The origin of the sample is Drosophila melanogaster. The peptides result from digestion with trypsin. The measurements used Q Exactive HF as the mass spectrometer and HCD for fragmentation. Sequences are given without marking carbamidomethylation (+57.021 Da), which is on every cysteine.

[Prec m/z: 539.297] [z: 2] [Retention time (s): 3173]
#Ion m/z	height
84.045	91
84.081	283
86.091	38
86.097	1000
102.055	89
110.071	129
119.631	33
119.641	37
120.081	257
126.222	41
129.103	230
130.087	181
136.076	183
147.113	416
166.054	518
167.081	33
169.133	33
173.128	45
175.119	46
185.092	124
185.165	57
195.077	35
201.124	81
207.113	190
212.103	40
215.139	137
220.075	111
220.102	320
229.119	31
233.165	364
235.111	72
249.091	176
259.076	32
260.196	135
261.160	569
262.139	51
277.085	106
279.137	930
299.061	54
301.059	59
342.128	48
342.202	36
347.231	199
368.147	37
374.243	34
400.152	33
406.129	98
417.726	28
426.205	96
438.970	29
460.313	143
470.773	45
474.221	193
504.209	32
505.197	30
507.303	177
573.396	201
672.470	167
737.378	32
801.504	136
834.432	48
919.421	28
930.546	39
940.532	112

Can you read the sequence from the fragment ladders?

With a charge of 2+, the precursor at m/z 539.297 amounts to 1076.579 Da as a neutral molecule.

y-ion series, C-terminus onward, starting at 19.018 (water plus a proton):
y1 147.113: +128.095 = K
y2 260.196: +113.083 = L/I
y3 347.231: +87.035 = S
y4 460.313: +113.082 = L/I
y5 573.396: +113.083 = L/I
y6 672.470: +99.074 = V
y7 801.504: +129.034 = E
y8 930.546: +129.042 = E
From the end of the y ladder to the whole peptide (MH+): 147.04 = M(+15.99)

The b-ion series, read from the N-terminus, with a start of 1.007 (one proton):
b2 277.085: +276.078 = perhaps E + M(+15.99) (order unknown)
b3 406.129: +129.044 = E
b4 505.197: +99.068 = V

The match is M[Oxidation]EEVILSLK (calculated mass 1076.579 Da). The steps do not tell L from I, so the letters chosen there are not shown by the ladders.

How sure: almost certain
What each peak is: imm(E-H2O) at 84.05 | imm(K-NH3) at 84.08 | imm(L/I) at 86.10 | imm(E) at 102.06 | y1-H2O at 129.10 | y1-NH3 at 130.09 | y1 at 147.11 | a2 at 249.09 | b2-H2O at 259.08 | y2 at 260.20 | b2 at 277.09 | b3-CH4SO at 342.13 | internal EVI at 342.20 | y3 at 347.23 | b3 at 406.13 | y4 at 460.31 | b4 at 505.20 | y5 at 573.40 | y6 at 672.47 | y7 at 801.50 | y8 at 930.55